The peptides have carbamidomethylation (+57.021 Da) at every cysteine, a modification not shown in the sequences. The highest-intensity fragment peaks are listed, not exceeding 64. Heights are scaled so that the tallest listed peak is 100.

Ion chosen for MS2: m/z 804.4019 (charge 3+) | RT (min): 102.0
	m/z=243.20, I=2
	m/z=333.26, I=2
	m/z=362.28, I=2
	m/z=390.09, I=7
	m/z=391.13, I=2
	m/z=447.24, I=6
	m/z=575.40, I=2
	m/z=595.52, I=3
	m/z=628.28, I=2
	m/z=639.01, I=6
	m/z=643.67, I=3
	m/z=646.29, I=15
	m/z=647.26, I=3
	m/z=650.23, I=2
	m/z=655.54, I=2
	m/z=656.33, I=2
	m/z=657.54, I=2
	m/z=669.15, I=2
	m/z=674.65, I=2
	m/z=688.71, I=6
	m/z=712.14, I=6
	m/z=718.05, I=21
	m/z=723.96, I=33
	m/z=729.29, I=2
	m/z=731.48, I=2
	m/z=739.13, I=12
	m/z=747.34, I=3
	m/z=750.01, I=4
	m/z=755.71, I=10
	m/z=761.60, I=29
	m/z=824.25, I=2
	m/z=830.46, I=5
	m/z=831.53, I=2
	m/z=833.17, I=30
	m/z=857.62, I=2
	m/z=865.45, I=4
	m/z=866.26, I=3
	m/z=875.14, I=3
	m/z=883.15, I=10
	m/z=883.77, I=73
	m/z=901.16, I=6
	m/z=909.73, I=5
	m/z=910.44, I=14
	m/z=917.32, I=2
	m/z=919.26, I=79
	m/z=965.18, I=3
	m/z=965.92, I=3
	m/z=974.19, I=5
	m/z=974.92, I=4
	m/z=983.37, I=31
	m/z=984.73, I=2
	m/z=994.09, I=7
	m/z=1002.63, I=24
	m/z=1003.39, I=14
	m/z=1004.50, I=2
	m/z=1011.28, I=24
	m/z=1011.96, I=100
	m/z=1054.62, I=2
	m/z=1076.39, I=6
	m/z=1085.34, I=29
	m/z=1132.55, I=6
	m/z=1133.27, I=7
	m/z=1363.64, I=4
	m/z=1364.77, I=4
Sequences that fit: {"(+42.01)-SLFGQATTSTVSNATGDLKKDVE": 0.99}
Modifications: acetylation on the N-terminus; Matched intensity: 78%; Backbone bonds with an ion: 12 of 22; Protein: Poly(A)+ RNA export protein (rae1, P41838); Measured neutral mass: 2410.184 Da; Order not shown by the fragments: T8-S9, N13-D17, L18-E23
Peak annotations: y6 = 731.48, y11^2 = 595.52, y12^2 = 639.01, y13^2 = 688.71, y14^2 = 739.13, y16^2 = 833.17, y17^2 = 883.77, y18^2 = 919.26, y19^2 = 983.37, y20^2 = 1011.96, y21^2 = 1085.34, y21^3 = 723.96, y22^3 = 761.60, b2 = 243.20, b3 = 390.09, b4 = 447.24, b5 = 575.40, b6 = 646.29, b7 = 747.34, y20-H2O^2 = 1002.63, b6-H2O = 628.28, b7-H2O = 729.29, b8-H2O = 830.46, y21-H2O^3 or y21-NH3^3 = 718.05, b22^3 or y22-H2O^3 = 755.71, y18-NH3^2 or y18-H2O^2 = 910.44, b3 isotope = 391.13, b6 isotope = 647.26, b8-H2O isotope = 831.53

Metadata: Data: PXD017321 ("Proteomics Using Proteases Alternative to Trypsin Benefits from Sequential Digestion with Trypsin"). The biological source of the sample is Schizosaccharomyces pombe OY26. Sample conditions: strain: oy26; material: whole cell lysate; extract: in-gel digest with GluC. Peptides were produced with Glu-C as the protease. Acquired on LTQ Orbitrap Elite with CID. Fragments were measured at unit resolution, so match them within 0.5 m/z.